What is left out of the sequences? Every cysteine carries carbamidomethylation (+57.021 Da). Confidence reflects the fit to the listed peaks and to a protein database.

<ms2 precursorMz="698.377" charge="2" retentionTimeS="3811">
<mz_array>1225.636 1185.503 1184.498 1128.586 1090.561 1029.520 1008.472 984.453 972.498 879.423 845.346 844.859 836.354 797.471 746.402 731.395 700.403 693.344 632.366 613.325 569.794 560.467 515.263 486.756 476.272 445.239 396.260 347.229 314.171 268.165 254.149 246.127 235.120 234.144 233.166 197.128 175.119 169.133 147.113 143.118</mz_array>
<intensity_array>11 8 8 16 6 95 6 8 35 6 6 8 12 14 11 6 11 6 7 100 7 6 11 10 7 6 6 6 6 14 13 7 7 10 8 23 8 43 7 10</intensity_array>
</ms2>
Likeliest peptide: GLPVGPENGVELSK (prob. 99%)
Bonds covered: 10 of 13 | Protein: Signal recognition particle receptor subunit alpha (SRPRA, P08240) | Position in protein: 193-206 | Taxon: Homo sapiens | Order not shown by the fragments: G1-L2, P6-E7, G9-V10
Fragment ions: 613.325 -> y12++; 1029.520 -> y10; 169.133 -> PV-CO internal; 972.498 -> y9; 197.128 -> PV internal; 1128.586 -> y11; 268.165 -> b3; 254.149 -> PVG internal; 746.402 -> y7; 515.263 -> y10++; 1225.636 -> y12; 234.144 -> y2; 486.756 -> y9++; 143.118 -> a2; 632.366 -> y6; 476.272 -> y4; 147.113 -> y1; 347.229 -> y3

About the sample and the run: Organism(s): Homo sapiens. Sample conditions: strain: NB4; material: cells; medium: RPMI-1640; method: label-free nanoLC-MS/MS, Q Exactive, Top10 HCD. Fragmentation mode: HCD.